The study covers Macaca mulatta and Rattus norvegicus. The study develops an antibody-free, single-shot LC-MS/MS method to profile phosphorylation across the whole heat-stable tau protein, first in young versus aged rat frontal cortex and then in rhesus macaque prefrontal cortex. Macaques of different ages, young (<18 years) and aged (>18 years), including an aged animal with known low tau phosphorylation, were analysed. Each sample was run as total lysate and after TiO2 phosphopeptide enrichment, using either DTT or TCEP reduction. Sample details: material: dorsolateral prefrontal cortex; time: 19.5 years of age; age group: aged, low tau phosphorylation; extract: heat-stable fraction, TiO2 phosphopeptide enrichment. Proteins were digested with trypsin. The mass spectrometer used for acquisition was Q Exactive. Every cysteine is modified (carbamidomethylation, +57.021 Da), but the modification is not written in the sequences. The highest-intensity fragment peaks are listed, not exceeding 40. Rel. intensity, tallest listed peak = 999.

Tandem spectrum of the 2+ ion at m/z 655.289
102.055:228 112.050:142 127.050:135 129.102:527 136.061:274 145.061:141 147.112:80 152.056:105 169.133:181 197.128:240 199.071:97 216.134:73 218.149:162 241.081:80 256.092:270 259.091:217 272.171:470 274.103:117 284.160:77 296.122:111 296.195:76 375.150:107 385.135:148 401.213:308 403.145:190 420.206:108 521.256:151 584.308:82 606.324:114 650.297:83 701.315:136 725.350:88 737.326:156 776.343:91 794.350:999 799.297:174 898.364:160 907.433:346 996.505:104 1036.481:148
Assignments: 794.35: y(8), 129.10: y(1)-18, 907.43: y(9), 256.09: b(3)-18, 102.06: E immonium, 259.09: int(EE), 403.15: b(4), 218.15: y(2), 737.33: y(7), 521.26: y(5), 1036.48: y(10), 385.14: b(4)-18, 145.06: b(2), 127.05: b(2)-18, 274.10: b(3), 420.21: y(4), 375.15: a(4), 776.34: y(8)-18, 650.30: y(6), 147.11: y(1), 241.08: int(EE-18)
Suggested sequence: GSEELGSETSDAK
Match probability: 0.99
Elemental formula: C51H84N14O26; Theoretical neutral mass: 1308.5681 Da; Share of listed intensity explained: 60%; Cleavages seen: 10 of 12; Neutral mass: 1308.563 Da; Order not shown by the fragments: G1-S2, S10-D11